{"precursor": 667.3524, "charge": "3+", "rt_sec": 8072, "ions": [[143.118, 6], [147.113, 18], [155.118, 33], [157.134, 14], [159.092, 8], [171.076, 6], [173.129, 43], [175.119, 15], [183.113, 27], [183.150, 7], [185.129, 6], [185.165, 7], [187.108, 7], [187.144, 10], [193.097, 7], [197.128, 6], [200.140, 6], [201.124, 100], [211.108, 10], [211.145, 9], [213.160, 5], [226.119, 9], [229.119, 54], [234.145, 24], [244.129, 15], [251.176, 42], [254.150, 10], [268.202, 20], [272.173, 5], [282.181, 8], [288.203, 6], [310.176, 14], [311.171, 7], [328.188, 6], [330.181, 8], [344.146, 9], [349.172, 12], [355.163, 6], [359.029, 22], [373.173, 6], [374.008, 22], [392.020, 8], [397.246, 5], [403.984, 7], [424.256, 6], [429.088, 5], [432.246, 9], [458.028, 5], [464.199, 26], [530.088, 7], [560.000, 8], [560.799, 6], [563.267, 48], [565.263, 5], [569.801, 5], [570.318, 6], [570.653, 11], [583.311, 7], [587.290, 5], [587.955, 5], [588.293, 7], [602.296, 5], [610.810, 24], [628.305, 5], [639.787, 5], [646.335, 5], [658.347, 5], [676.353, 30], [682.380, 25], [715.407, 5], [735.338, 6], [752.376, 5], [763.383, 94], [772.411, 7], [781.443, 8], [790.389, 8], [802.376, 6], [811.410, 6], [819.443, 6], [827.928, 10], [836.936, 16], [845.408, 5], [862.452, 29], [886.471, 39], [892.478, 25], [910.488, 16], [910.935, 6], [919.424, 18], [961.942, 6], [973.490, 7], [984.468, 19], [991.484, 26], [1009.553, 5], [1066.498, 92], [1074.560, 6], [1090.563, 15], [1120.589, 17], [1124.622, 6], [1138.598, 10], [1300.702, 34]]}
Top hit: EVVEDKPIVEVSIVDDSK
Reliability: very strong, 99%
Molecular formula: C87H146N20O33
Calculated mass: 1999.0361 Da
Precursor mass error: -0.4 ppm
Cleavages seen: 14 of 17
Protein match: Muscle-specific protein 300 kDa, isoform G (Msp300, M9MRJ4)
Protein positions: 3091-3108
Organism: Drosophila melanogaster
Fragment annotation:
- y1, 147.113
- y2, 234.145
- y3, 349.172
- y4, 464.199
- y5, 563.267
- y6, 676.353
- y7, 763.383
- y8, 862.452
- y10, 1090.563
- y12, 1300.702
- y14²⁺, 772.411
- y15²⁺, 836.936
- y16²⁺, 886.471
- b2, 229.119
- b3, 328.188
- b8, 910.488
- b9, 1009.553
- b10, 1138.598
- b10²⁺, 569.801
- y6-H2O, 658.347
- y9-H2O, 973.490
- y15-H2O²⁺, 827.928
- b2-H2O, 211.108
- b3-H2O, 310.176
- b8-H2O, 892.478
- b10-H2O, 1120.589
- b10-H2O²⁺, 560.799
- a2, 201.124
- int. PI-CO, 183.150
- int. IV-CO, 185.165
- int. VS, 187.108
- int. PI, 211.145
- int. IV, 213.160
- int. DK, 244.129
- int. VED, 344.146
- int. EDK-H2O, 355.163
- int. EDK, 373.173

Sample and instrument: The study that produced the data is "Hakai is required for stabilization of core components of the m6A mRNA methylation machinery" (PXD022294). Sample origin: Drosophila melanogaster. The sample: strain: S2R+; material: cells; genotype: control knockdown (lacZ dsRNA). Protein digestion was performed with trypsin. How were the spectra acquired? On Q Exactive Plus, using HCD.